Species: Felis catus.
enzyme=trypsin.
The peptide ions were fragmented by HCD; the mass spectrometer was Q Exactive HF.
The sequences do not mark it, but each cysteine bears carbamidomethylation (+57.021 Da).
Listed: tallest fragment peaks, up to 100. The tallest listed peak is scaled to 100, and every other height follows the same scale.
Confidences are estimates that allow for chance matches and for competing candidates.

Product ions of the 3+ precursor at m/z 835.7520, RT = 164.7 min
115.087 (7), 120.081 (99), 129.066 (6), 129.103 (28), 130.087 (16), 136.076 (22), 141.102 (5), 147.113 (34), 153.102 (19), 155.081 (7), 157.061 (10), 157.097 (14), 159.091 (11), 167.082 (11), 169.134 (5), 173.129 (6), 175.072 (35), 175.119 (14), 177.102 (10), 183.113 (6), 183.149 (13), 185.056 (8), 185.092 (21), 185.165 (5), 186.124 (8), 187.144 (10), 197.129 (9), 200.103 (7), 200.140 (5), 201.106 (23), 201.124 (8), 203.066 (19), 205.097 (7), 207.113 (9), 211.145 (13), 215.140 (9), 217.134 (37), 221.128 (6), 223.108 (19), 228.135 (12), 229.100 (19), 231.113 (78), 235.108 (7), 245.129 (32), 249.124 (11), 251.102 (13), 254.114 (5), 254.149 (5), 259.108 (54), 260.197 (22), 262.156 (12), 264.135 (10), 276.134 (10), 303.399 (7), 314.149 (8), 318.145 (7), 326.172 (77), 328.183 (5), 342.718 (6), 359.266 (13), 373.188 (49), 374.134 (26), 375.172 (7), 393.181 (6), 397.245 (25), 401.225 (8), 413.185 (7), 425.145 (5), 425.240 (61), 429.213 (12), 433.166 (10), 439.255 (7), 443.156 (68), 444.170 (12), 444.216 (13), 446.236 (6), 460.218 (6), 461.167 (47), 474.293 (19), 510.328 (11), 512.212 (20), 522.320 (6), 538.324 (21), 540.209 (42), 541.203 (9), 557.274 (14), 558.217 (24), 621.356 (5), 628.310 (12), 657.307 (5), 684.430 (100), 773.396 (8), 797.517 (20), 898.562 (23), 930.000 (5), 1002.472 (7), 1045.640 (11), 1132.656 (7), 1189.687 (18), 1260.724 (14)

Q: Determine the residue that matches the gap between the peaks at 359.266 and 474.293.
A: For a gap of 115.027, the match is aspartate (D), with residue mass 115.027.

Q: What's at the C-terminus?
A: K, lysine.

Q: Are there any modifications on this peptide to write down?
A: Yes, record cyclisation to pyroglutamate on the N-terminus.

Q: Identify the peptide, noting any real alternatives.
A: (pyro)-QFDSPMPSPFQAGSFTLPLDVIK
Conf.: secure, 99%

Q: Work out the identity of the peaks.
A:
- 147.113: y_1
- 260.197: y_2
- 359.266: y_3
- 474.293: y_4
- 684.430: y_6
- 342.718: y_6^2
- 797.517: y_7
- 898.562: y_8
- 1045.640: y_9
- 1132.656: y_10
- 1189.687: y_11
- 1260.724: y_12
- 259.108: b_2
- 374.134: b_3
- 461.167: b_4
- 558.217: b_5
- 129.103: y_1-18
- 130.087: y_1-17
- 443.156: b_4-18
- 540.209: b_5-18
- 231.113: a_2
- 129.066: internal AG
- 157.097: internal SP-28
- 167.082: internal SP-18
- 175.072: internal DS-28
- 183.149: internal LP-28
- 185.056: internal DS-18
- 185.092: internal SP
- 187.144: internal TL-28
- 197.129: internal TL-18
- 200.103: internal QA
- 201.106: internal PM-28
- 203.066: internal DS
- 207.113: internal SF-28
- 211.145: internal LP
- 215.140: internal TL
- 217.134: internal PF-28
- 221.128: internal FT-28
- 229.100: internal PM
- 235.108: internal SF
- 245.129: internal PF
- 249.124: internal FT
- 276.134: internal FQ
- 326.172: internal PLD
- 373.188: internal PFQ
- 413.185: internal SPMP
- 425.240: internal PLDV
- 429.213: internal PSPF
- 439.255: internal LPLD
- 460.218: internal SPFQ
- 538.324: internal PLDVI
- 557.274: internal PSPFQ
- 628.310: internal PSPFQA
- 657.307: internal PMPSPF
- 120.081: immonium F

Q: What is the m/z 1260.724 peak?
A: m/z 1260.724 = y_12; the last 12 residues (AGSFTLPLDVIK), charge 1+.